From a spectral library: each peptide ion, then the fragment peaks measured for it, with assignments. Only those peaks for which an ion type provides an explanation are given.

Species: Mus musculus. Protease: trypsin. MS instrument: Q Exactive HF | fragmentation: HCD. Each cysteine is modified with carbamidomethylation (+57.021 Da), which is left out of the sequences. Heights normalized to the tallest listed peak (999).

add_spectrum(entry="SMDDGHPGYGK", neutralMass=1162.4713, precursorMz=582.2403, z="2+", peaks=[(129.102, 470, "y1-18"), (130.086, 252, "y1-17"), (136.075, 343, "immonium Y"), (147.112, 325, "y1"), (191.084, 977, "a2"), (204.133, 230, "y2"), (219.079, 302, "b2"), (367.197, 81, "y3"), (424.219, 105, "y4"), (425.141, 121, "internal DDGH"), (473.205, 75, "y9^2"), (521.270, 999, "y5"), (538.726, 112, "y10^2"), (615.218, 111, "a6"), (643.214, 109, "b6"), (715.350, 140, "y7"), (830.375, 153, "y8"), (927.395, 76, "y9-18"), (945.403, 528, "y9")])
Estimated probability: 0.99